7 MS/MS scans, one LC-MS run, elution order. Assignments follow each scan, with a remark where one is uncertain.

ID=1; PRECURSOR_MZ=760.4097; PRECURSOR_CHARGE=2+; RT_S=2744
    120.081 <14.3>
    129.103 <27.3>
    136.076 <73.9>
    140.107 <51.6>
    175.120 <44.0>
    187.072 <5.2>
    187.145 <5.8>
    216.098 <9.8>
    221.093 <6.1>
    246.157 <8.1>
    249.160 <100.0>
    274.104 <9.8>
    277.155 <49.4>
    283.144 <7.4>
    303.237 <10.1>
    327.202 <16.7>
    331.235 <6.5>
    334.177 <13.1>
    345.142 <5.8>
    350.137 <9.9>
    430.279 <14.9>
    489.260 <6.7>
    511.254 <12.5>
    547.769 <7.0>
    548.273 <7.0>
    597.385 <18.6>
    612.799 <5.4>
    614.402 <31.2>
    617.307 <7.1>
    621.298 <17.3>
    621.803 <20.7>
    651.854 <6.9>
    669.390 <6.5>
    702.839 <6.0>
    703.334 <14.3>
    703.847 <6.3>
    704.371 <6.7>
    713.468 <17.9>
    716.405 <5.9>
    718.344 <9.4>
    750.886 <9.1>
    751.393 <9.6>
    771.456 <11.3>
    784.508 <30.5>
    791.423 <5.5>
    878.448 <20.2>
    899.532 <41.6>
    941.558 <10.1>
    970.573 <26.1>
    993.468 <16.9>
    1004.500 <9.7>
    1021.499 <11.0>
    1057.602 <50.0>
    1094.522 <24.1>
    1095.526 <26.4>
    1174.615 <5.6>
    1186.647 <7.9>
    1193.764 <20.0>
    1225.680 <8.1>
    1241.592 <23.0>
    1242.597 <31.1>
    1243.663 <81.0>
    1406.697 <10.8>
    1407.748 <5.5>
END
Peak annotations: y1 +R (175.120) | y2 +A (246.157) | y3 +K[+56.0262] (430.279) | y4 +K[+56.0262] (614.402) | y5 +V (713.468) | y6 +A (784.508) | y7 +D (899.532) | y8 +A (970.573) | y9 +S (1057.602) | y10 +E (1186.647) | y11 +G (1243.663) | b2 +IY (277.155) | b3 +G (334.177) | a2 (249.160) | int GE (187.072) | int YG (221.093) | int GES (274.104) | int GESA (345.142) | int YGE (350.137) | Y immonium (136.076)
Best hit: IYGESADAVK[+56.0262]K[+56.0262]AR, good
Modifications: propionylation on K10 and propionylation on K11
Calculated mass: 1518.8042 Da
Cleavages seen: 11 of 12
From protein: RNA-binding protein FXR1 (FXR1, P51114)
Organism: Homo sapiens

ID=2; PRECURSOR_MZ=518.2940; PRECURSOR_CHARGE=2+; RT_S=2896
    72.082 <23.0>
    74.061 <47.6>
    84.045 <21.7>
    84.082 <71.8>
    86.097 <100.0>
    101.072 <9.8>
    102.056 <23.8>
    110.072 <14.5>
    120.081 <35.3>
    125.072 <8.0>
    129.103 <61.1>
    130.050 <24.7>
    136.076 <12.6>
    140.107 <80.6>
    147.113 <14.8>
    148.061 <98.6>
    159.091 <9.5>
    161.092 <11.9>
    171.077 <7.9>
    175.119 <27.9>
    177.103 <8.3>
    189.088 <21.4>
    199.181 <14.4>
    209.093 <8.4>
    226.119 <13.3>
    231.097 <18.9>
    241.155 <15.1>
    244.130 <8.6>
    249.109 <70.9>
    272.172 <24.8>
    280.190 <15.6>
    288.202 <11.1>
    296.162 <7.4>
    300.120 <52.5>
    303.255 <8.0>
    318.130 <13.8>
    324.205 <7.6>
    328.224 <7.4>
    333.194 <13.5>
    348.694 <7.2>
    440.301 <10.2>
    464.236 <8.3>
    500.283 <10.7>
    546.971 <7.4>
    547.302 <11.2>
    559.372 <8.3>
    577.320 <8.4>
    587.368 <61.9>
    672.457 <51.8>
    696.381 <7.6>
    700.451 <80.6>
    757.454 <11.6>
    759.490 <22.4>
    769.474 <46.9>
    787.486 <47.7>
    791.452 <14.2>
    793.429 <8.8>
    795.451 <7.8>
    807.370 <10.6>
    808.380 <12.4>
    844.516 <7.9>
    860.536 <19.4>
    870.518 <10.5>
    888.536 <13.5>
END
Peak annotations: y1 +E (148.061) | y2 +T (249.109) | b3 +K[+56.0262]RV (440.301) | b4 +F (587.368) | b5 +L (700.451) | b6 +S (787.486) | b7 +T (888.536) | y1-H2O (130.050) | y2-H2O (231.097) | y3-H2O (318.130) | b2-NH3 (324.205) | b6-H2O (769.474) | b7-H2O (870.518) | a4 (559.372) | a5 (672.457) | a6 (759.490) | a7 (860.536) | int ST-CO (161.092) | int ST-H2O (171.077) | int ST (189.088) | V immonium (72.082) | T immonium (74.061) | E-H2O immonium (84.045) | L/I immonium (86.097) | E immonium (102.056) | F immonium (120.081)
Best hit: K[+56.0262]RVFLSTE, good
Modifications: propionylation on K1
Calculated mass: 1034.5760 Da
Cleavages seen: 5 of 7
From protein: U3 small nucleolar ribonucleoprotein protein IMP4 (IMP4, Q96G21)
Organism: Homo sapiens

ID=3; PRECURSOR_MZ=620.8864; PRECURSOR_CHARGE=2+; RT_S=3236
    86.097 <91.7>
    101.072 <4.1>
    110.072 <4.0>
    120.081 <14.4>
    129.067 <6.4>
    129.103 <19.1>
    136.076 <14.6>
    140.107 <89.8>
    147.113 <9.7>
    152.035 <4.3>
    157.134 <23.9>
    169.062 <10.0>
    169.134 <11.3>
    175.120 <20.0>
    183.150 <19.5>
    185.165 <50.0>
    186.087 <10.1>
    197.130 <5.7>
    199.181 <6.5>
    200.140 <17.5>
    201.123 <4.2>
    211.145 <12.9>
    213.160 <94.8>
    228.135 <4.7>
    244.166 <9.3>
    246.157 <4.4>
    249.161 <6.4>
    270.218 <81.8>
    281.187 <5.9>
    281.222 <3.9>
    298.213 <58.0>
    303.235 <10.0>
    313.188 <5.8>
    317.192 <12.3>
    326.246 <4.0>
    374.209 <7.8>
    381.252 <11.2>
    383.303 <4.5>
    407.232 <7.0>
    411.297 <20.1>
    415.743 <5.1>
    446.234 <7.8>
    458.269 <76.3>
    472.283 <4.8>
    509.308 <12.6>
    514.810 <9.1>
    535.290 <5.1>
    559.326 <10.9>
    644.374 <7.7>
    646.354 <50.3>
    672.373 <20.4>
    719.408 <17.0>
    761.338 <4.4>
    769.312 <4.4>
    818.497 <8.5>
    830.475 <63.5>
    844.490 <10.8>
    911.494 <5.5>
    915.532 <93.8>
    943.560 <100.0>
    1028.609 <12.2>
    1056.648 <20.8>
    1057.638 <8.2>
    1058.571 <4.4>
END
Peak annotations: y1 +R (175.120) | y2 +A (246.157) | y3 +A (317.192) | y4 +E (446.234) | y5 +L (559.326) | y6 +S (646.354) | y7 +K[+56.0262] (830.475) | y7^2 (415.743) | y8 +I (943.560) | y8^2 (472.283) | y9 +L (1056.648) | b2 +K[+56.0262]L (298.213) | b3 +I (411.297) | y7-NH3^2 (407.232) | b2-NH3 (281.187) | a1 (157.134) | a2 (270.218) | a3 (383.303) | int SL (201.123) | L/I immonium (86.097)
Best hit: K[+56.0262]LIK[+56.0262]SLEAAR, good
Modifications: propionylation on K1 and propionylation on K4
Calculated mass: 1239.7551 Da
Cleavages seen: 9 of 9
From protein: Eukaryotic peptide chain release factor subunit 1 (ETF1, P62495)
Organism: Homo sapiens

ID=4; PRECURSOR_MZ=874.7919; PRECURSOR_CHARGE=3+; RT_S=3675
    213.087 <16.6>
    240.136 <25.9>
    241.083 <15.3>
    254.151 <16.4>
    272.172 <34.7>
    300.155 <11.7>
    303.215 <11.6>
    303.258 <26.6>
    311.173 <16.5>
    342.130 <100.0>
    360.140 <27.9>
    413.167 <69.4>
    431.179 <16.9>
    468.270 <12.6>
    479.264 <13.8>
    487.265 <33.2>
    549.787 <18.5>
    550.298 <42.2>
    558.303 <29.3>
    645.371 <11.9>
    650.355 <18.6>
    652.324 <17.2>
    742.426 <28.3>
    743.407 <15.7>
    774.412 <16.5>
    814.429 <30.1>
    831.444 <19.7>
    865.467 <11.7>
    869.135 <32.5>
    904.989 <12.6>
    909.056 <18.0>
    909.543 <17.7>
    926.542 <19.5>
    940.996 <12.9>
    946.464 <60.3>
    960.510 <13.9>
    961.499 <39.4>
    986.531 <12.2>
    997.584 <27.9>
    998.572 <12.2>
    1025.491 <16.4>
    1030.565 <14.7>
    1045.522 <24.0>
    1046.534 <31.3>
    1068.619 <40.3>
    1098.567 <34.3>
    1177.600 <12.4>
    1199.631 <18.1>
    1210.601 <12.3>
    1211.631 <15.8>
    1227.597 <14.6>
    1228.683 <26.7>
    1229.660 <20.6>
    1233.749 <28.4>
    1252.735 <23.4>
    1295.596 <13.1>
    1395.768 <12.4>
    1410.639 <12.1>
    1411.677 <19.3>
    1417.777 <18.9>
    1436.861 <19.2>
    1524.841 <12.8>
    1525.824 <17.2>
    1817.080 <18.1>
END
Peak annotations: y4 (468.270) | y6 +QF (743.407) | y7 +A (814.429) | y8 +F (961.499) | y10 +EH (1227.597) | b10 (1098.567) | b10^2 (549.787) | b11 +L (1211.631) | b12 +K[+56.0262] (1395.768) | b13 +E (1524.841) | b14^2 +H (831.444) | b15^2 +F (904.989) | b8-H2O (865.467) | p-NH3^3 (869.135)
Best hit: RIPWTAASSQLK[+56.0262]EHFAQFGHVR, tentative

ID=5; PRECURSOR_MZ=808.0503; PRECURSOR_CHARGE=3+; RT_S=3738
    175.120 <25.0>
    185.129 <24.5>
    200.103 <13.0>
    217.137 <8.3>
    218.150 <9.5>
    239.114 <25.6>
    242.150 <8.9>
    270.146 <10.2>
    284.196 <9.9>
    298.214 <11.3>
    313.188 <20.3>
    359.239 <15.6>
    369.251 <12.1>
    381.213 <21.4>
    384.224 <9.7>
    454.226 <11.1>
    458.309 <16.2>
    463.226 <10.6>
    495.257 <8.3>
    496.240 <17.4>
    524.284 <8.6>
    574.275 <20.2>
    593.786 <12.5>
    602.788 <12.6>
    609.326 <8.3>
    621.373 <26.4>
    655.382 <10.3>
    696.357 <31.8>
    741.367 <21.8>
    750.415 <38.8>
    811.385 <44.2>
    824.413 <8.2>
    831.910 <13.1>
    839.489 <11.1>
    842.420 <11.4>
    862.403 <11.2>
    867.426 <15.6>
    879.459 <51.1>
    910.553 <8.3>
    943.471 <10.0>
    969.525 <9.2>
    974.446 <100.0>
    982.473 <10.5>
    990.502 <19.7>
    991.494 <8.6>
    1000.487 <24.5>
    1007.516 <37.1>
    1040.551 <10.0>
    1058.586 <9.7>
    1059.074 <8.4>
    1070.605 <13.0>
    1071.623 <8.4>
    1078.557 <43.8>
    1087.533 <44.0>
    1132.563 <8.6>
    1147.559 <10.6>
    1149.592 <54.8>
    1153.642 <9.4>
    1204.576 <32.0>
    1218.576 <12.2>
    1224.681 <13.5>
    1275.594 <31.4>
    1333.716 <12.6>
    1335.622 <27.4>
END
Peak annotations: y2 +AK (218.150) | y3 +Y (381.213) | y4 +D (496.240) | y5 +L (609.326) | y6 +S (696.357) | y7 +D (811.385) | y8 +Y (974.446) | y9 +I (1087.533) | y10 +M (1218.576) | y11 +G (1275.594) | b2 +TH (239.114) | b7 (741.367) | b8 +T (842.420) | b9 +T (943.471) | b10 +G (1000.487) | b11 +F (1147.559) | b11^2 (574.275) | b12 +G (1204.576) | b12^2 (602.788) | b13 +M (1335.622) | b8-H2O (824.413) | b9-H2O^2 (463.226) | b10-H2O (982.473) | b12-H2O^2 (593.786) | int GK[+56.0262] (242.150)
Best hit: THFGGGK[+56.0262]TTGFGMIYDSLDYAK, good
Modifications: propionylation on K7
Calculated mass: 2421.1311 Da
Cleavages seen: 15 of 21
From protein: Small ribosomal subunit protein eS24 (RPS24, P62847)
Organism: Homo sapiens

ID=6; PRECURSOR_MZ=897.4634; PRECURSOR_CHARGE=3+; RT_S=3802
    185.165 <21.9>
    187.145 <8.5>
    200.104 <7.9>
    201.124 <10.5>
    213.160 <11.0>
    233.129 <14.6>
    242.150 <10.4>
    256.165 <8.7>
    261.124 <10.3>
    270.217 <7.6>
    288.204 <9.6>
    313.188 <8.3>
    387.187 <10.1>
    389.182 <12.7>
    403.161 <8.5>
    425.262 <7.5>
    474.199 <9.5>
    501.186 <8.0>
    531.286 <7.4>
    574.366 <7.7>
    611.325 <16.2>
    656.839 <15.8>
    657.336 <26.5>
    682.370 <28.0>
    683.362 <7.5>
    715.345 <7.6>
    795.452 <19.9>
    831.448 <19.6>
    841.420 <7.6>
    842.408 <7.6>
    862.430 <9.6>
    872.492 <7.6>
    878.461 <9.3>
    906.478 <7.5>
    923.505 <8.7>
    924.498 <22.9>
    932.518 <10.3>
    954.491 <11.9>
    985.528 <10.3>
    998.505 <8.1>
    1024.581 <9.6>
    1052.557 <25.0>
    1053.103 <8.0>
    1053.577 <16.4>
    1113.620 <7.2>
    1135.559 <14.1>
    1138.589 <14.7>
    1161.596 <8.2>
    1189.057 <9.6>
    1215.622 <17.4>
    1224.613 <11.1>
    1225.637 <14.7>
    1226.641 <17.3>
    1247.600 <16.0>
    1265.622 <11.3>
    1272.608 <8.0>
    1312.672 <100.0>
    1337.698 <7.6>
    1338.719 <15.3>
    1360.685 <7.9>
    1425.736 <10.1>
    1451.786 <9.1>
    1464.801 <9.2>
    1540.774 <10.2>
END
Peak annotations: y2 +LR (288.204) | y3 +H (425.262) | y5 +GE (611.325) | y6 +A (682.370) | y7 +I (795.452) | y8 +E (924.498) | y9 +Q (1052.557) | y10 +Y (1215.622) | y11 +P (1312.672) | y11^2 (656.839) | y12 +I (1425.736) | y13 +D (1540.774) | y16^2 +SLA (906.478) | b2 +QA (200.104) | b12 (1265.622) | b4-NH3 (403.161) | b5-NH3 (474.199) | b6-H2O (657.336) | b7-NH3 (715.345) | b8-NH3 (862.430) | b10-H2O^2 (531.286) | b12-H2O (1247.600) | b13-H2O (1360.685) | int SL (201.124) | int PY-CO (233.129) | int K[+56.0262]G (242.150) | int AK[+56.0262] (256.165) | int PY (261.124) | int GAK[+56.0262] (313.188) | int SLAD (387.187) | int PYQ (389.182)
Best hit: QAYGAK[+56.0262]GFSLADIPYQEIAGEHLR, good
Modifications: propionylation on K6
Calculated mass: 2689.3500 Da
Cleavages seen: 13 of 23
From protein: Glypican-6 (GPC6, Q9Y625)
Organism: Homo sapiens

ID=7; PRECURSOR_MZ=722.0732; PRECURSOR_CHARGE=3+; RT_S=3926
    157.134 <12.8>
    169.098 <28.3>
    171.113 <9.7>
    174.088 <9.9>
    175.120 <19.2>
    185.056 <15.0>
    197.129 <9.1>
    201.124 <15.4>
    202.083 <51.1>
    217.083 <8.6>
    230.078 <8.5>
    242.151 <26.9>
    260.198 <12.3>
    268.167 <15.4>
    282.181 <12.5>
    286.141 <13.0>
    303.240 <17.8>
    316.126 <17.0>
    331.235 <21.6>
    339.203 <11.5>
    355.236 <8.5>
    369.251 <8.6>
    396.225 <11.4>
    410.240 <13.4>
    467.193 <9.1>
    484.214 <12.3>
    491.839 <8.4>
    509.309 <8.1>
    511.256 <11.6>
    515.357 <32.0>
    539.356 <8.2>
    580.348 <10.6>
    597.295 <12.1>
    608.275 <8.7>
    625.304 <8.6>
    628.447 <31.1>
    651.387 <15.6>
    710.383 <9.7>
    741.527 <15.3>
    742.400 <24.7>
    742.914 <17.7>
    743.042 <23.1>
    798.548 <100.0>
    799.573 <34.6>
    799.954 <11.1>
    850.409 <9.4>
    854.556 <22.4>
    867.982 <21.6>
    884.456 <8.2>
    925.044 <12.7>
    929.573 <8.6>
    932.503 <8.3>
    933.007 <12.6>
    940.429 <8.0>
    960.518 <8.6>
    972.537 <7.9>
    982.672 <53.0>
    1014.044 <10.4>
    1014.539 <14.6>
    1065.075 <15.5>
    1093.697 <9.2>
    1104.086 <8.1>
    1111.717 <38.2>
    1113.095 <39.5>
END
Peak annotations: y2 +LK (260.198) | y3 +A (331.235) | y4 +K[+56.0262] (515.357) | y5 +L (628.447) | y6 +L (741.527) | y7 +G (798.548) | y8 +K[+56.0262] (982.672) | y8^2 (491.839) | y9 +E (1111.717) | y16^2 (925.044) | b2 +NS (202.083) | b3 +N (316.126) | b5 +PA (484.214) | b6 +L (597.295) | y9-H2O (1093.697) | b2-NH3 (185.056) | b5-NH3 (467.193) | a2 (174.088) | int PA (169.098) | int GL (171.113) | int ND (230.078) | int K[+56.0262]G (242.151) | int PAL (282.181) | int K[+56.0262]GL (355.236) | int LK[+56.0262]A (369.251) | int NPAL (396.225) | int PALND (511.256)
Best hit: NSNPALNDNLEK[+56.0262]GLLK[+56.0262]ALK, good
Modifications: propionylation on K12 and propionylation on K16
Calculated mass: 2163.1899 Da
Cleavages seen: 12 of 18
From protein: Chloride intracellular channel protein 1 (CLIC1, O00299)
Organism: Homo sapiens

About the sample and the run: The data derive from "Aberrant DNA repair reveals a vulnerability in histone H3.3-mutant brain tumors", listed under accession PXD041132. In terms of species, the sample is from Homo sapiens. Total extracts run on SDS-PAGE; histone and SNAP-H3.3 bands excised, propionylated, trypsin digested, C8 StageTip cleaned; C18 nanoLC 50-min gradient, Q Exactive HF DDA top10. For digestion, trypsin was used. Instrument used: Q Exactive HF. Fragmentation used: HCD.